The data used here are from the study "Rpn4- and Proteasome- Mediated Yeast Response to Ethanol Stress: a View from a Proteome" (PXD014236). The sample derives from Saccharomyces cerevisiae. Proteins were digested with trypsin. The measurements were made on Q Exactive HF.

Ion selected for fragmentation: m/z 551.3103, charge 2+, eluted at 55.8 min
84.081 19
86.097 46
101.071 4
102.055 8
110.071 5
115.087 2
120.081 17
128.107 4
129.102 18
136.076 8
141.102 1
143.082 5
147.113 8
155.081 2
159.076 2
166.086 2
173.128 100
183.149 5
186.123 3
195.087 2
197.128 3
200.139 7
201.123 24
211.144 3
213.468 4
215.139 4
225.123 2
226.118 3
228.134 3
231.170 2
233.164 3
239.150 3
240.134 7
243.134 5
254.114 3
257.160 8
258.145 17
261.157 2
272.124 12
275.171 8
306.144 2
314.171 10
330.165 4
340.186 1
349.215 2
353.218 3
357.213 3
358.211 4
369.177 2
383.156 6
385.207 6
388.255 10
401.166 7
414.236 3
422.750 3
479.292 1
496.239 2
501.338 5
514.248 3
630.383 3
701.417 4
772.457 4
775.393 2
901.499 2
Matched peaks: 147.113 (y1), 275.171 (y2), 388.255 (y3), 501.338 (y4), 630.383 (y5), 701.417 (y6), 772.457 (y7), 901.499 (y8), 201.123 (b2), 330.165 (b3), 129.102 (y1-H2O), 257.160 (y2-H2O), 258.145 (y2-NH3), 173.128 (a2), 115.087 (int AA-CO), 143.082 (int AA), 215.139 (int LE-CO), 225.123 (int LE-H2O), 243.134 (int LE), 254.114 (int EAA-H2O), 272.124 (int EAA), 314.171 (int LEA), 385.207 (int LEAA), 401.166 (int EAAE), 84.081 (imm(K-NH3)), 86.097 (imm(L/I)), 101.071 (imm(Q)), 102.055 (imm(E))
Possible peptides:
- SLEAAEILQK, probability 99%
Calculated monoisotopic mass: 1100.6077 Da | Error: -1.5 ppm | Share of listed intensity explained: 73% | Bonds covered: 8 of 9 | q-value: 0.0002 | Protein: Pyruvate dehydrogenase E1 component subunit beta, mitochondrial (PDB1, P32473) | Taxon: Saccharomyces cerevisiae | Residues the ladder does not order: S1-L2